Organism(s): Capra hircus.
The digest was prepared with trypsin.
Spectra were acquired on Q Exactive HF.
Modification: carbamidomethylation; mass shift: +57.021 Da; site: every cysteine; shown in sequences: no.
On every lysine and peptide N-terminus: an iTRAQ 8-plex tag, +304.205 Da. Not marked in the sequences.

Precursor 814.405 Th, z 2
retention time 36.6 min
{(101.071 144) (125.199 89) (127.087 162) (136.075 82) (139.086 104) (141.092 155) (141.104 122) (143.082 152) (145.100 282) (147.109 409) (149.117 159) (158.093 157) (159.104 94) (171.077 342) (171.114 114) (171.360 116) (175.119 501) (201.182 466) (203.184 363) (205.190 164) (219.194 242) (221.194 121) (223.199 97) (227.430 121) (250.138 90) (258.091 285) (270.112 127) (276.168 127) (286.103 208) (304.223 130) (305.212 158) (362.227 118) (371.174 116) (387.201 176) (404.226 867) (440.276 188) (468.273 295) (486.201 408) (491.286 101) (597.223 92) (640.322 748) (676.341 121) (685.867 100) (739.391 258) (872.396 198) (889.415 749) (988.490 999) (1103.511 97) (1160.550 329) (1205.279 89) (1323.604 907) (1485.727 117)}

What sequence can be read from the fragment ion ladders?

Precursor m/z 814.405, charge 2+, neutral mass 1626.795 Da.

y-ion series, C-terminus onward, starting at 19.018 (water plus a proton):
y1 175.119: +156.101 = R
y2 276.168: +101.049 = T
y3 404.226: +128.058 = Q
y(n) 889.415: +485.189 = an unresolved gap
y(n) 988.490: +99.075 = V
y(n) 1103.511: +115.021 = D
y(n) 1160.550: +57.039 = G
What remains between the final y ion and the whole peptide (MH+)? 467.25 = Y with the terminal +304.21

Series: b; read from: N-terminus; start: a proton (1.007):
b1 468.273: +467.266 = Y with the terminal +304.21
b3 640.322: +172.049 = a gap, perhaps D + G
b4 739.391: +99.069 = V

That gives YGDV[gap 485.189]QTR; these steps do not settle the rest.

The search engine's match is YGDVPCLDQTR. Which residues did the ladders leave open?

Gap 485.189 -> PC(cam)LD (485.194)
Whole peptide: calculated 1626.798 Da, measured 1626.795.

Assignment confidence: 99%
Labelled peaks:
y8: 988.490
y3: 404.226
y7: 889.415
b3: 640.322
y1: 175.119
int(PCLD): 486.201
y10: 1160.550
b1: 468.273
int(PC): 258.091
b4: 739.391
y7-NH3: 872.396
a1: 440.276
y3-NH3: 387.201
whole tag: 305.212
y1-NH3: 158.093
imm Q: 101.071
y2: 276.168
int(PCL): 371.174
y9: 1103.511
imm Y: 136.075